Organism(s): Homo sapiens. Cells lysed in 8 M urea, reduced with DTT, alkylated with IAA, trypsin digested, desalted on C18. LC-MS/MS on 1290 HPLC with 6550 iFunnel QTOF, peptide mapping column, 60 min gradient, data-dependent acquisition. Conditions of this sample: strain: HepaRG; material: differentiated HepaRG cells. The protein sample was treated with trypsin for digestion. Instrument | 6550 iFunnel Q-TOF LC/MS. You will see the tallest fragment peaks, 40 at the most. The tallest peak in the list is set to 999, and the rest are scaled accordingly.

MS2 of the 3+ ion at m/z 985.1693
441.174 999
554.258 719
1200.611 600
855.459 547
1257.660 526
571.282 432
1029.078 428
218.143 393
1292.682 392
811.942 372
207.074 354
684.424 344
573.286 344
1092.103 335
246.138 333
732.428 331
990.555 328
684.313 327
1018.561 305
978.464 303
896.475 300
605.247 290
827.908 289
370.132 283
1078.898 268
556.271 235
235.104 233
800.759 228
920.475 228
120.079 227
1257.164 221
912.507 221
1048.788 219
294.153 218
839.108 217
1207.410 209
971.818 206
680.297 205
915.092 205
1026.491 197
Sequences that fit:
#1 [Carbamyl]-YYALC[Carbamidomethyl]GFGGVLSC[Carbamidomethyl]GLTHTAVVPLDLVK: possible
Precursor neutral mass: 2952.486 Da
Annotation: 441.174: b3, 554.258: b4, 1200.611: y23++, 855.459: y16++, 1257.660: y24++ 13C, 1292.682: y25++, 811.942: y15++, 207.074: b1, 684.424: y6, 1092.103: y21++, 1018.561: y20++, 370.132: b2, 235.104: internal YA, 120.079: imm(F), 1257.164: y24++